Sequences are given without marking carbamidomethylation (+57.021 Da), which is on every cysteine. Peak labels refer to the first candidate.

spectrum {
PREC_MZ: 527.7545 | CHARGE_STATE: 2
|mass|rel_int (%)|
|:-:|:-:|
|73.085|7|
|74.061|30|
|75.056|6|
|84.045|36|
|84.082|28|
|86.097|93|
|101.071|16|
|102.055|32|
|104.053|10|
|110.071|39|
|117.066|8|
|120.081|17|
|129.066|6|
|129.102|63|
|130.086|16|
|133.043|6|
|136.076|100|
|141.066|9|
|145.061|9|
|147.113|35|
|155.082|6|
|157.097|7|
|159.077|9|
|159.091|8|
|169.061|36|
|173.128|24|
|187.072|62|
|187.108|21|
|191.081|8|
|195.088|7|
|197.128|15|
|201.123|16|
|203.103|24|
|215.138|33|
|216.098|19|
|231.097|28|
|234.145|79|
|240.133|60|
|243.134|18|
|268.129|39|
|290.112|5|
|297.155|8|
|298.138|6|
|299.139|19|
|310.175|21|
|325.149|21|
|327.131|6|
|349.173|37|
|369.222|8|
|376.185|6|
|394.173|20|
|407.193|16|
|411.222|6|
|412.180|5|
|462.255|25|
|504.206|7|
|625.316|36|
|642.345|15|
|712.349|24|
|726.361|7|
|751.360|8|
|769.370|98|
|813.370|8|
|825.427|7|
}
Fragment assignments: 147.113 = y1 +K, 234.145 = y2 +S, 349.173 = y3 +D, 462.255 = y4 +L, 625.316 = y5 +Y, 712.349 = y6 +S, 769.370 = y7 +G, 187.072 = b2 +EG, 129.102 = y1-H2O, 130.086 = y1-NH3, 751.360 = y7-H2O, 376.185 = y7-H2O 2+, 169.061 = b2-H2O, 268.129 = b3-H2O, 325.149 = b4-H2O, 412.180 = b5-H2O, 102.055 = a1, 159.077 = a2, 117.066 = int GS-CO, 145.061 = int GS, 157.097 = int GV, 407.193 = int VGSY, 84.045 = imm E-H2O, 84.082 = imm K-NH3, 86.097 = imm L/I, 136.076 = imm Y
Call: EGVGSYLDSK
Assignment confidence: firm
Alternatives: n/a
Formula: C45H71N11O18
Observed mass: 1053.494 Da

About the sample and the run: Sample: Nematostella vectensis. The protease here was trypsin. The data come from Q Exactive. Processing: isotope clusters collapsed and converted to charge 1; other peaks left as measured.